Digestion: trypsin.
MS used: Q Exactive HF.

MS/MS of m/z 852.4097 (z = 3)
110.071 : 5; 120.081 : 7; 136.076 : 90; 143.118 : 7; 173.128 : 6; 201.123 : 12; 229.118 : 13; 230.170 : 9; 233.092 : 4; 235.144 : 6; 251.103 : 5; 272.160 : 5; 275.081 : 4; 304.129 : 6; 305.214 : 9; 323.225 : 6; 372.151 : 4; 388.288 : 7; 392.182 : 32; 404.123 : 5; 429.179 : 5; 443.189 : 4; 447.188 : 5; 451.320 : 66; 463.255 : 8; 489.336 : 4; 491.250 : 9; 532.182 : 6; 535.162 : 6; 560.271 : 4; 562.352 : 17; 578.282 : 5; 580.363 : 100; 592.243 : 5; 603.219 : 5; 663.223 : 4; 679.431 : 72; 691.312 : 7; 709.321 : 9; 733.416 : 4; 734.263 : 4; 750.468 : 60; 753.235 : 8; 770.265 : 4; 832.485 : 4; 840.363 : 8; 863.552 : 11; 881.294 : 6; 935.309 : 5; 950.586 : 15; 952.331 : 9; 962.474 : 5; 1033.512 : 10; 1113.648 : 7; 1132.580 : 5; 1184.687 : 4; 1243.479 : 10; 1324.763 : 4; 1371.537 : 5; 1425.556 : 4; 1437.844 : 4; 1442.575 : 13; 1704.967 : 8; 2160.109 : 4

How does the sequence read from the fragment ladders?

The neutral mass is 2554.207 Da for the 3+ precursor at m/z 852.4097.

y series, read from the C-terminus, starting from water plus a proton (19.018):
y1 451.320: +432.302 = K(+304.21)
y2 580.363: +129.043 = E
y3 679.431: +99.068 = V
y4 750.468: +71.037 = A
y5 863.552: +113.084 = L/I
y6 950.586: +87.034 = S
y7 1113.648: +163.062 = Y
y8 1184.687: +71.039 = A
Gap from the last y ion to MH+: 1370.53 = a gap (residues unknown)

b-ion ladder, read starting at the N-terminus, from a single proton (1.007):
b2 229.118: +228.111 = a gap that fits D + L/I, or E + V, or M + P (order open)
b3 392.182: +163.064 = Y
b4 491.250: +99.068 = V
b5 578.282: +87.032 = S
b6 709.321: +131.039 = M
b7 840.363: +131.042 = M
b ion 1243.479: +403.116 = a gap (residues unknown)
b ion 1371.537: +128.058 = Q
b ion 1442.575: +71.038 = A

Partial sequence: [228.111 Da]YVSMM[403.116 Da]QAYSLAVEK(+304.21). Leu and Ile weigh the same, so both are written L.

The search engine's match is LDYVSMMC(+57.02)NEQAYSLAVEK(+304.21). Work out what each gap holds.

LD weighs 228.111, for the gap of 228.111.
C(+57.02)NE weighs 403.116, for the gap of 403.116.
Calculated mass 2554.208 Da; observed 2554.207 Da.

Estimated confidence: 0.99
Identified fragments: 136.076 (imm Y); 201.123 (a2); 229.118 (b2); 233.092 (internal YS-H2O); 251.103 (internal YS); 272.160 (internal SLA); 275.081 (internal C(+57.02)N); 305.214 (cleaved tag); 372.151 (internal NEQ); 392.182 (b3); 404.123 (internal C(+57.02)NE); 443.189 (internal NEQA); 451.320 (y1); 463.255 (a4); 491.250 (b4); 532.182 (internal C(+57.02)NEQ); 535.162 (internal MC(+57.02)NE); 560.271 (b5-H2O); 562.352 (y2-H2O); 578.282 (b5); 580.363 (y2); 679.431 (y3); 691.312 (b6-H2O); 709.321 (b6); 750.468 (y4); 840.363 (b7); 863.552 (y5); 950.586 (y6); 1113.648 (y7); 1184.687 (y8); 1243.479 (b10); 1371.537 (b11); 1425.556 (b12-NH3); 1442.575 (b12)